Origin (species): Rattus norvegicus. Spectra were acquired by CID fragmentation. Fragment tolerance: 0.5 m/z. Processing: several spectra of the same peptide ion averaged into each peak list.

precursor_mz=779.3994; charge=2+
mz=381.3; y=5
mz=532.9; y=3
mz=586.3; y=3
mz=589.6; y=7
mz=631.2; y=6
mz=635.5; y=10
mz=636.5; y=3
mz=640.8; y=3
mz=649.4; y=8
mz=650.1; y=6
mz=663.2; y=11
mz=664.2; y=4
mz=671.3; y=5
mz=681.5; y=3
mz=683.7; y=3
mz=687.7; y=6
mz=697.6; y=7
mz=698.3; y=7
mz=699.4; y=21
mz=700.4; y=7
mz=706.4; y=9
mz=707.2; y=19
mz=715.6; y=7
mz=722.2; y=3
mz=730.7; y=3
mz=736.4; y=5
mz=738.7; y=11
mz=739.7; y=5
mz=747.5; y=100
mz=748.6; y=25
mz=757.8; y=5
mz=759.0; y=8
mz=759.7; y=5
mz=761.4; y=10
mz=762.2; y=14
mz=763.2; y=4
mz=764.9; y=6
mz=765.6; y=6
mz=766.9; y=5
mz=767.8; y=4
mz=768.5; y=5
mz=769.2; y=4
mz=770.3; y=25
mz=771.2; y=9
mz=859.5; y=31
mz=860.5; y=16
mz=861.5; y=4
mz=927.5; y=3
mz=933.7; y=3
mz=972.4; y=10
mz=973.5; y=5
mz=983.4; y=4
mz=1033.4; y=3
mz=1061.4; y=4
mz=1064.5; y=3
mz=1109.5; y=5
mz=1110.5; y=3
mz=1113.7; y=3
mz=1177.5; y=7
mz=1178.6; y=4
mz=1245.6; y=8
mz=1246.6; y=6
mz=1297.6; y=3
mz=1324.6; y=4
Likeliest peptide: LM[+15.9949]TSHLPMHLFSK
Conf.: confident
PTMs: oxidation on M2; Molecular formula: C70H112N18O18S2; Theoretical neutral mass: 1556.7843 Da; Share of listed intensity explained: 36%; Backbone bonds with an ion: 10 of 12; Stretches of unproven order: L1-M2, T3-S4
Ion assignments: y3 at 381.3 | b5 at 586.3 | y5 at 631.2 | b11++ at 663.2 | a6 at 671.3 | b6 at 699.4 | b6 isotope at 700.4 | b12++ at 706.4 | y6 at 762.2 | y6 isotope at 763.2 | prec-H2O++ at 770.3 | y7 at 859.5 | y7 isotope at 860.5 | b8 at 927.5 | y8 at 972.4 | y8 isotope at 973.5 | b9 at 1064.5 | y9 at 1109.5 | y9 isotope at 1110.5 | b10 at 1177.5 | y11 at 1297.6 | b11 at 1324.6